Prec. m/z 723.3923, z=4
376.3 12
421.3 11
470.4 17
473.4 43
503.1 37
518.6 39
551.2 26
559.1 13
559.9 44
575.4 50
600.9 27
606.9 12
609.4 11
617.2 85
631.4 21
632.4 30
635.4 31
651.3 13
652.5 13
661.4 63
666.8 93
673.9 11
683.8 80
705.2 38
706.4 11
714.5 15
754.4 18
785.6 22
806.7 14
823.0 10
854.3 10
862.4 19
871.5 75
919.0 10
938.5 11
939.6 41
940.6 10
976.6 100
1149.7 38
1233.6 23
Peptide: [TMT6plex]-TSTLPPLPLPPLLPGDDDM[Oxidation]DSPK[TMT6plex]
Assignment confidence: 90%
PTMs: a TMT 6/10/11-plex tag on the N-terminus, oxidation on M19 and a TMT 6/10/11-plex tag on K23
Error: -1.7 ppm
Intensity explained: 39%
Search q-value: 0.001
Protein: Cyclin-dependent kinase 12 (CDK12, Q9NYV4)
Position in protein: 624-646
Neutral mass: 2889.540 Da
Peaks accounted for:
m/z 376.3: y1+
m/z 470.4: b7++
m/z 473.4: y2+
m/z 632.4: b4+
m/z 661.4: y10++
m/z 785.6: b13++
m/z 823.0: y13++
m/z 862.4: y14-H2O++ or b15++
m/z 871.5: y14++
m/z 919.0: y15-H2O++
m/z 939.6: b7+
m/z 940.6: b7+ isotope
m/z 976.6: y16++
m/z 1149.7: b9+

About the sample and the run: The sample material stems from Homo sapiens. Experimental condition: fraction: 17. Cleaved with trypsin. Measured on Orbitrap Fusion Lumos (CID). Fragment tolerance: 0.5 m/z.